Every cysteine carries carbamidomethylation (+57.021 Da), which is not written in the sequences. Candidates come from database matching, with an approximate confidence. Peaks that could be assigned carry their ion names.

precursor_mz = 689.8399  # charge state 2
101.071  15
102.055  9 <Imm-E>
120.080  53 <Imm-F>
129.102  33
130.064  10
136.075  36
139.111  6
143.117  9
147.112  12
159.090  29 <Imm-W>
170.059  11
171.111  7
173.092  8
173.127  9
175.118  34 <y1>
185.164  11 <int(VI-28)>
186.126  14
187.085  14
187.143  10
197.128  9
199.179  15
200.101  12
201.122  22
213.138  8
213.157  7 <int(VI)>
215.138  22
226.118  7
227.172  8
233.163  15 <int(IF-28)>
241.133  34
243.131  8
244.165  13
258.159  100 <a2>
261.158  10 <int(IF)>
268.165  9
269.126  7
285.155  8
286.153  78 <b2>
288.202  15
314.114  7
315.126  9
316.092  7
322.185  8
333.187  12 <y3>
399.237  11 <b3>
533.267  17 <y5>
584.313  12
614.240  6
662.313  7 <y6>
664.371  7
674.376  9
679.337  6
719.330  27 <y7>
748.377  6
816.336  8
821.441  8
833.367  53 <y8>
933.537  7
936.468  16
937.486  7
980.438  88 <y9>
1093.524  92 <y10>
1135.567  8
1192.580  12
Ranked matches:
  WVIFNGEAEASR [high, 99%]
Elemental formula: C62H91N17O19; Precursor error: -1.8 ppm; Share of listed intensity explained: 55%; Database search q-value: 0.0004; Neutral mass: 1377.665 Da

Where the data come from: Digestion was done with trypsin. Peptides were fragmented with HCD and the spectra were recorded on Q Exactive.